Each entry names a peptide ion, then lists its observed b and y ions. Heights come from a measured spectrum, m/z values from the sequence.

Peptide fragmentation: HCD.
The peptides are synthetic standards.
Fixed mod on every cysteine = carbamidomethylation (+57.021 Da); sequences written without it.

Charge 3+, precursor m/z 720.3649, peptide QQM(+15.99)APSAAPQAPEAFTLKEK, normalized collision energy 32
```text
* mz:147.113 intensity:5 id:y1
* mz:257.124 intensity:9 id:b2
* mz:276.155 intensity:6 id:y2
* mz:404.160 intensity:6 id:b3
* mz:404.250 intensity:11 id:y3
* mz:475.197 intensity:10 id:b4
* mz:483.269 intensity:2 id:y8++
* mz:517.334 intensity:8 id:y4
* mz:531.795 intensity:52 id:y9++
* mz:567.314 intensity:11 id:y10++
* mz:572.250 intensity:2 id:b5
* mz:618.382 intensity:11 id:y5
* mz:631.343 intensity:3 id:y11++
* mz:679.869 intensity:41 id:y12++
* mz:715.388 intensity:3 id:y13++
* mz:730.319 intensity:15 id:b7
* mz:765.451 intensity:11 id:y6
* mz:801.356 intensity:49 id:b8
* mz:836.488 intensity:20 id:y7
* mz:842.949 intensity:23 id:y16++
* mz:878.467 intensity:5 id:y17++
* mz:965.530 intensity:11 id:y8
* mz:1062.583 intensity:100 id:y9
* mz:1097.504 intensity:4 id:b11
* mz:1133.620 intensity:33 id:y10
* mz:1261.679 intensity:5 id:y11
* mz:1358.731 intensity:35 id:y12
* mz:1429.769 intensity:2 id:y13
```

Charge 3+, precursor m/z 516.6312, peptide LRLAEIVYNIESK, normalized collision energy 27
```text
* mz:147.113 intensity:2 id:y1
* mz:234.145 intensity:10 id:y2
* mz:270.192 intensity:1 id:b2
* mz:292.182 intensity:4 id:b5++
* mz:295.661 intensity:1 id:y5++
* mz:348.724 intensity:5 id:b6++
* mz:363.187 intensity:8 id:y3
* mz:377.193 intensity:11 id:y6++
* mz:383.277 intensity:1 id:b3
* mz:398.258 intensity:3 id:b7++
* mz:426.727 intensity:5 id:y7++
* mz:454.314 intensity:3 id:b4
* mz:476.271 intensity:12 id:y4
* mz:479.790 intensity:1 id:b8++
* mz:536.811 intensity:1 id:b9++
* mz:583.356 intensity:61 id:b5
* mz:590.314 intensity:33 id:y5
* mz:696.440 intensity:100 id:b6
* mz:701.390 intensity:1 id:b12++
* mz:753.378 intensity:95 id:y6
* mz:795.509 intensity:35 id:b7
* mz:852.446 intensity:22 id:y7
* mz:958.572 intensity:3 id:b8
* mz:965.530 intensity:2 id:y8
* mz:1072.615 intensity:3 id:b9
```

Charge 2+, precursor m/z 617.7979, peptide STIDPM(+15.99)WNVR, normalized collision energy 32
```text
* mz:175.119 intensity:8 id:y1
* mz:189.087 intensity:32 id:b2
* mz:274.187 intensity:3 id:y2
* mz:302.171 intensity:2 id:b3
* mz:361.176 intensity:1 id:y5++
* mz:388.230 intensity:7 id:y3
* mz:409.703 intensity:78 id:y6++
* mz:417.198 intensity:7 id:b4
* mz:467.216 intensity:5 id:y7++
* mz:523.758 intensity:1 id:y8++
* mz:574.310 intensity:21 id:y4
* mz:661.286 intensity:1 id:b6
* mz:721.345 intensity:11 id:y5
* mz:818.398 intensity:100 id:y6
* mz:933.425 intensity:36 id:y7
* mz:1046.509 intensity:11 id:y8
```

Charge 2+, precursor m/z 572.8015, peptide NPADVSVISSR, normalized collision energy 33
```text
* mz:175.119 intensity:11 id:y1
* mz:212.103 intensity:27 id:b2
* mz:262.151 intensity:3 id:y2
* mz:283.140 intensity:9 id:b3
* mz:349.183 intensity:17 id:y3
* mz:398.167 intensity:19 id:b4
* mz:462.267 intensity:33 id:y4
* mz:497.235 intensity:5 id:b5
* mz:515.780 intensity:24 id:y10++
* mz:561.336 intensity:28 id:y5
* mz:648.367 intensity:100 id:y6
* mz:747.436 intensity:40 id:y7
* mz:862.463 intensity:79 id:y8
* mz:933.500 intensity:45 id:y9
* mz:1030.553 intensity:3 id:y10
```

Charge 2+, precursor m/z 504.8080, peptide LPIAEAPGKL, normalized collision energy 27
```text
* mz:132.102 intensity:22 id:y1
* mz:211.144 intensity:30 id:b2
* mz:260.197 intensity:3 id:y2
* mz:324.228 intensity:8 id:b3
* mz:395.265 intensity:3 id:b4
* mz:414.271 intensity:17 id:y4
* mz:439.261 intensity:11 id:b9++
* mz:448.266 intensity:100 id:y9++
* mz:485.308 intensity:9 id:y5
* mz:524.308 intensity:7 id:b5
* mz:595.345 intensity:12 id:b6
* mz:614.351 intensity:8 id:y6
* mz:685.388 intensity:37 id:y7
* mz:749.419 intensity:7 id:b8
* mz:798.472 intensity:29 id:y8
* mz:895.525 intensity:17 id:y9
```

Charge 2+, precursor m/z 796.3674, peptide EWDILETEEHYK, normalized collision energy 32
```text
* mz:147.113 intensity:6 id:y1
* mz:310.176 intensity:15 id:y2
* mz:316.129 intensity:10 id:b2
* mz:431.156 intensity:55 id:b3
* mz:447.235 intensity:39 id:y3
* mz:524.751 intensity:4 id:y8++
* mz:544.240 intensity:13 id:b4
* mz:576.278 intensity:19 id:y4
* mz:581.293 intensity:2 id:y9++
* mz:638.806 intensity:1 id:y10++
* mz:657.324 intensity:3 id:b5
* mz:705.320 intensity:15 id:y5
* mz:731.846 intensity:2 id:y11++
* mz:786.367 intensity:1 id:b6
* mz:806.368 intensity:51 id:y6
* mz:935.411 intensity:69 id:y7
* mz:1048.495 intensity:100 id:y8
* mz:1161.579 intensity:22 id:y9
* mz:1276.606 intensity:37 id:y10
* mz:1445.622 intensity:1 id:b11
```

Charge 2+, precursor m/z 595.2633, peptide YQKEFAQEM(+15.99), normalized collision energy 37
```text
* mz:166.053 intensity:100 id:y1
* mz:292.129 intensity:34 id:b2
* mz:295.096 intensity:20 id:y2
* mz:420.224 intensity:5 id:b3
* mz:423.154 intensity:4 id:y3
* mz:494.192 intensity:4 id:y4
* mz:549.267 intensity:25 id:b4
* mz:641.260 intensity:2 id:y5
* mz:696.335 intensity:8 id:b5
* mz:767.372 intensity:8 id:b6
* mz:895.431 intensity:4 id:b7
* mz:898.398 intensity:11 id:y7
* mz:1026.456 intensity:2 id:y8
```

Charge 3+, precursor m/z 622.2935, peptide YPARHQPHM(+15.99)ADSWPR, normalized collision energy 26
```text
* mz:175.119 intensity:14 id:y1
* mz:261.123 intensity:21 id:b2
* mz:272.172 intensity:18 id:y2
* mz:377.193 intensity:26 id:b6++
* mz:425.720 intensity:13 id:b7++
* mz:494.249 intensity:41 id:b8++
* mz:508.224 intensity:13 id:y8++
* mz:545.283 intensity:56 id:y4
* mz:556.751 intensity:100 id:y9++
* mz:567.767 intensity:24 id:b9++
* mz:603.285 intensity:14 id:b10++
* mz:625.320 intensity:19 id:b5
* mz:660.310 intensity:19 id:y5
* mz:660.799 intensity:90 id:b11++
* mz:731.347 intensity:28 id:y6
* mz:753.379 intensity:75 id:b6
* mz:802.879 intensity:14 id:y13++
* mz:878.383 intensity:18 id:y7
```

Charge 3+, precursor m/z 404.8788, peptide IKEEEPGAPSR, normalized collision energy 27
```text
* mz:175.119 intensity:9 id:y1
* mz:180.106 intensity:28 id:y3++
* mz:215.624 intensity:3 id:y4++
* mz:242.186 intensity:3 id:b2
* mz:244.135 intensity:1 id:y5++
* mz:250.639 intensity:1 id:b4++
* mz:262.151 intensity:9 id:y2
* mz:292.661 intensity:43 id:y6++
* mz:315.161 intensity:3 id:b5++
* mz:359.204 intensity:100 id:y3
* mz:363.687 intensity:4 id:b6++
* mz:371.229 intensity:2 id:b3
* mz:392.198 intensity:3 id:b7++
* mz:427.716 intensity:2 id:b8++
* mz:430.241 intensity:15 id:y4
* mz:487.262 intensity:45 id:y5
* mz:500.271 intensity:3 id:b4
* mz:550.273 intensity:6 id:y10++
* mz:584.315 intensity:23 id:y6
* mz:629.314 intensity:12 id:b5
* mz:713.358 intensity:1 id:y7
* mz:783.388 intensity:16 id:b7
* mz:842.400 intensity:1 id:y8
* mz:854.425 intensity:2 id:b8
* mz:971.443 intensity:1 id:y9
```

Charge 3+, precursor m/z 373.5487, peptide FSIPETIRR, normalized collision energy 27
```text
* mz:175.119 intensity:7 id:y1
* mz:235.108 intensity:7 id:b2
* mz:273.180 intensity:5 id:y4++
* mz:337.701 intensity:2 id:y5++
* mz:386.227 intensity:100 id:y6++
* mz:442.769 intensity:40 id:y7++
* mz:444.304 intensity:1 id:y3
* mz:445.245 intensity:2 id:b4
* mz:486.285 intensity:82 id:y8++
* mz:545.352 intensity:2 id:y4
* mz:674.394 intensity:1 id:y5
* mz:771.447 intensity:4 id:y6
```

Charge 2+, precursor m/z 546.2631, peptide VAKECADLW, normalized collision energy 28
```text
* mz:171.113 intensity:10 id:b2
* mz:205.097 intensity:100 id:y1
* mz:299.208 intensity:3 id:b3
* mz:318.181 intensity:25 id:y2
* mz:387.676 intensity:13 id:b7++
* mz:428.250 intensity:7 id:b4
* mz:433.208 intensity:2 id:y3
* mz:444.218 intensity:8 id:b8++
* mz:588.281 intensity:7 id:b5
* mz:659.318 intensity:9 id:b6
* mz:664.276 intensity:1 id:y5
* mz:774.345 intensity:58 id:b7
* mz:887.429 intensity:78 id:b8
* mz:921.413 intensity:23 id:y7
* mz:992.451 intensity:15 id:y8
```

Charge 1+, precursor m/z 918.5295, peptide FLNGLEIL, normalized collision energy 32
```text
* mz:132.102 intensity:9 id:y1
* mz:245.186 intensity:12 id:y2
* mz:261.160 intensity:54 id:b2
* mz:374.229 intensity:4 id:y3
* mz:375.203 intensity:28 id:b3
* mz:432.224 intensity:100 id:b4
* mz:545.308 intensity:25 id:b5
* mz:674.351 intensity:39 id:b6
* mz:787.435 intensity:6 id:b7
```